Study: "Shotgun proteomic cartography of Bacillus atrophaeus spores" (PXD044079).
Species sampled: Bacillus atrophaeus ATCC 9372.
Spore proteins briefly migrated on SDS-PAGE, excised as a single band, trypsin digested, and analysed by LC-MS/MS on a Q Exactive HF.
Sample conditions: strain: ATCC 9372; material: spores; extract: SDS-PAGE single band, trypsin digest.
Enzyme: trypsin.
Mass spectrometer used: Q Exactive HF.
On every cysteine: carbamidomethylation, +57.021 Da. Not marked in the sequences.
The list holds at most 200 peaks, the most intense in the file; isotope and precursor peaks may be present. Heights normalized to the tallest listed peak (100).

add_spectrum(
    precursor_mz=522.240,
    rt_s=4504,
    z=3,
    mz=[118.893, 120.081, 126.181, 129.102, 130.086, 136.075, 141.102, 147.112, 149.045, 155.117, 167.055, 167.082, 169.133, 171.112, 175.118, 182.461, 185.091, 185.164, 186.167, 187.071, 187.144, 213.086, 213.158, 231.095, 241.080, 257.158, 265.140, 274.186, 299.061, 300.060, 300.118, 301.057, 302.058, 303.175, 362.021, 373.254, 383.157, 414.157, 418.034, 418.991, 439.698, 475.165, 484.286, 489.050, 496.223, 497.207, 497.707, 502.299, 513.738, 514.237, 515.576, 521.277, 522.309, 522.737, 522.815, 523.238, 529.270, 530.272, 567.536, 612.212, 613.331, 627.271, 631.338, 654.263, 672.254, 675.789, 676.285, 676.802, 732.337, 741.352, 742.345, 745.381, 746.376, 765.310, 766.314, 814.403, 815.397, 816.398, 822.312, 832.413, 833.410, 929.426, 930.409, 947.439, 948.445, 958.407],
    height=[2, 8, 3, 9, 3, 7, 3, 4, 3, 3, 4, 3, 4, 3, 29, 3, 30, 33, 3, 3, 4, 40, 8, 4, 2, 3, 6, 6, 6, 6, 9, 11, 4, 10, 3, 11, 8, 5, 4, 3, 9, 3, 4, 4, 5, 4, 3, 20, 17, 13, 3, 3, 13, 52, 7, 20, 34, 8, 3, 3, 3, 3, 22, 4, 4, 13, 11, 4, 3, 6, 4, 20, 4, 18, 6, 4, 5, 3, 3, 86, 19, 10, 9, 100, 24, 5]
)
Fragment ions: y1 +R (175.118), y2 +Q (303.175), y4 +PE (529.270), y4(2+) (265.140), y6 +PD[Cation:Al] (765.310), y6(2+) (383.157), y7(2+) +L (439.698), y8(2+) +D (497.207), b2 +VL (213.158), a2 (185.164), internal TEED (475.165), a2 isotope (186.167), y8(2+) isotope (497.707), y4 isotope (530.272), y6 isotope (766.314)
Putative peptide: VLTEEDLPDPEQR, carrying an aluminium ion in place of three protons (+23.958 Da) at an undetermined site
Confidence in the match: high, 90%